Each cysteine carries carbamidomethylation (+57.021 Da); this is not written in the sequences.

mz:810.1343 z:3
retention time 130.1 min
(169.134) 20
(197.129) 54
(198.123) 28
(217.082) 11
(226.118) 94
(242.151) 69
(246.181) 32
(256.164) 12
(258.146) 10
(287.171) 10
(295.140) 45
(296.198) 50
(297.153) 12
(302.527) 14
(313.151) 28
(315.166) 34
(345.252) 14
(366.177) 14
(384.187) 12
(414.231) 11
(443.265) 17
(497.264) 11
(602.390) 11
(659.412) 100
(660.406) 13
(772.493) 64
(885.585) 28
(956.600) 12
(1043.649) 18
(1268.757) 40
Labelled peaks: {"y2": 246.181, "y3": 345.252, "y6": 602.390, "y7": 659.412, "y8": 772.493, "y9": 885.585, "y11": 1043.649, "y13": 1268.757, "b3": 242.151, "int(PV-CO)": 169.134, "int(PV)": 197.129, "int(PQ-CO)": 198.123, "int(DT)": 217.082, "int(PQ)": 226.118, "int(GVV)": 256.164, "int(TGV)": 258.146, "int(PQS-H2O)": 295.140, "int(PVV)": 296.198, "int(PQS)": 313.151, "int(GTGV)": 315.166, "int(PQSA)": 384.187, "int(PVVF)": 443.265}
Suggested sequence: GALFDTPVVFLPQSAILGTGVVVK
ID confidence: 90%
Modified residues: none; Molecular formula: C115H186N26O31; Theoretical neutral mass: 2427.3777 Da; Precursor mass error: +1.4 ppm; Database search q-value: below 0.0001

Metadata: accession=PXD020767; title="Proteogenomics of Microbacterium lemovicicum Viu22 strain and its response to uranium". In terms of species, the sample is from Microbacterium sp. LEw-1055. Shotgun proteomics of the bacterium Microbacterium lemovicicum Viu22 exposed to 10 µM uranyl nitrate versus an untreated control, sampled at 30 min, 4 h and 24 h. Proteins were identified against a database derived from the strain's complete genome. Sample conditions: strain: Viu22. The sample was digested using trypsin. The instrument was Q Exactive HF.